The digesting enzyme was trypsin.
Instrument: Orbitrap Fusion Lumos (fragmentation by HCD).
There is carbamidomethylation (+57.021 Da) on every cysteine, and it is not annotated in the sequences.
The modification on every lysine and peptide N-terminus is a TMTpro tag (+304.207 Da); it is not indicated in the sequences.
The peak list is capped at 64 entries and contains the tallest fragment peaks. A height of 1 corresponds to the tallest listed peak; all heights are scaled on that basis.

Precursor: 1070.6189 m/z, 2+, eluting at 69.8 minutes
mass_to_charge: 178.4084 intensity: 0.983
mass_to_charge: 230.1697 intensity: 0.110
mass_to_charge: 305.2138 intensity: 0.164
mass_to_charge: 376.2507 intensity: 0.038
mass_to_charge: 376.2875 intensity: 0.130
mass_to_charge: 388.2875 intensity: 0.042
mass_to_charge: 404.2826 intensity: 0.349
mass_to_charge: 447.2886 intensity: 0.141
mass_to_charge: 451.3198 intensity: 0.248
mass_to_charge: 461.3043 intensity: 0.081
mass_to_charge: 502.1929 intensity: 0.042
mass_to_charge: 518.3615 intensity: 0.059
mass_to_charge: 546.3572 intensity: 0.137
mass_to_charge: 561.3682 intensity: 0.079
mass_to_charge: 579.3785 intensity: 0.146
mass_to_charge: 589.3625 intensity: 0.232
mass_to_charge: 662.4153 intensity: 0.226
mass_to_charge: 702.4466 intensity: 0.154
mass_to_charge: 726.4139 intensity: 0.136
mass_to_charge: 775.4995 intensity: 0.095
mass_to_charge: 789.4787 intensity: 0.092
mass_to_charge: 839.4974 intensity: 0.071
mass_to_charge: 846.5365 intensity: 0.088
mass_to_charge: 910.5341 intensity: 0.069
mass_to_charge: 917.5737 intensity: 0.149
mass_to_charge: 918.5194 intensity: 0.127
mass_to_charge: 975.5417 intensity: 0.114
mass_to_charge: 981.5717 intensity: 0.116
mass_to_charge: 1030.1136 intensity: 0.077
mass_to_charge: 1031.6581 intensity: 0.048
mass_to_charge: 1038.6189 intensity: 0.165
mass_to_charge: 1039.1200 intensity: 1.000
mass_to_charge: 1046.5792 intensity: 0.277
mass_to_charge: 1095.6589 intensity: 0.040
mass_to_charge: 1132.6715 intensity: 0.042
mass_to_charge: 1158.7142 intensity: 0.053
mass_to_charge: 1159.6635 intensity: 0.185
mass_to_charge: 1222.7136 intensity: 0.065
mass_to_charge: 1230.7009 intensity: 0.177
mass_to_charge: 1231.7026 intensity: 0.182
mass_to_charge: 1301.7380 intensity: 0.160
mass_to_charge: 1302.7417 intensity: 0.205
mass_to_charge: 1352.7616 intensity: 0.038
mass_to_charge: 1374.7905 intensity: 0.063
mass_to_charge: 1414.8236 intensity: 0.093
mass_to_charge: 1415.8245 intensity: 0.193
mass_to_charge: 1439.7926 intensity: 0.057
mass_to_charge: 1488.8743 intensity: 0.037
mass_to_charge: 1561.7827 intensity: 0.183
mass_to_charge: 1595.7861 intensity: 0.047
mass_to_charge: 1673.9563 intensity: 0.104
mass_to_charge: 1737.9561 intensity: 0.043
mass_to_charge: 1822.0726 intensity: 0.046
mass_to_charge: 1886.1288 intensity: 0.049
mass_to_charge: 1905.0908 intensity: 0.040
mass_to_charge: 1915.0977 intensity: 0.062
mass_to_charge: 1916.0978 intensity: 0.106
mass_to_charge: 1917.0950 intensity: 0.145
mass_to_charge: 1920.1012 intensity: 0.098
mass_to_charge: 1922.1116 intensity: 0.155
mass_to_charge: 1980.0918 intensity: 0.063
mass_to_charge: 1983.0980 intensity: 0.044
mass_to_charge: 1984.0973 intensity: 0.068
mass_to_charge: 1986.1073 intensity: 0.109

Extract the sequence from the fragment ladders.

Precursor m/z = 1070.6189, charge = 2+, neutral mass = 2139.223 Da.

Take water plus a proton (19.018) as the start and read the y series from the C-terminus:
y1 451.3198: +432.3020 = K(+304.21)
y2 579.3785: +128.0587 = Q
y3 726.4139: +147.0354 = M(+15.99)
y4 839.4974: +113.0835 = L/I
y5 910.5341: +71.0367 = A
y6 981.5717: +71.0376 = A
y ion 1222.7136: +241.1419 = a gap that fits L/I + Q (order open)
MH+ exceeds the last y ion by 917.52, corresponding to residues left unassigned

The b series goes from the N-terminus, and its starting value is a proton (1.007):
b1 404.2826: +403.2753 = V with the terminal +304.21
b2 461.3043: +57.0217 = G
b3 589.3625: +128.0582 = Q
b4 702.4466: +113.0841 = L/I
b5 789.4787: +87.0321 = S
b6 918.5194: +129.0407 = E
b7 975.5417: +57.0223 = G
b8 1046.5792: +71.0375 = A
b9 1159.6635: +113.0843 = L/I
b10 1230.7009: +71.0374 = A
b11 1301.7380: +71.0371 = A
b12 1414.8236: +113.0856 = L/I
Interval from the last b ion to the full peptide (MH+ less H2O): 707.40 = residues left unassigned

Matched peptide: VGQLSEGAIAAIM(ox)QK. Calculated mass: 2139.222 Da. Caveat: nothing in these steps tells L from I.

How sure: secure, 99%
Fragment annotation: 404.2826 b1; 1046.5792 b8; 451.3198 y1; 589.3625 b3; 662.4153 y3-CH4SO; 1302.7417 b11 M+1; 1159.6635 b9; 1231.7026 b10 M+1; 1230.7009 b10; 1038.6189 precursor-CH4SO 2+; 305.2138 intact tag; 1301.7380 b11; 702.4466 b4; 917.5737 y6-CH4SO; 579.3785 y2; 726.4139 y3; 376.2875 a1; 918.5194 b6; 981.5717 y6; 975.5417 b7; 775.4995 y4-CH4SO; 1414.8236 b12; 789.4787 b5; 846.5365 y5-CH4SO; 461.3043 b2; 561.3682 a3; 839.4974 y4; 910.5341 y5; 1222.7136 y9; 1374.7905 y11-CH4SO; 1158.7142 y9-CH4SO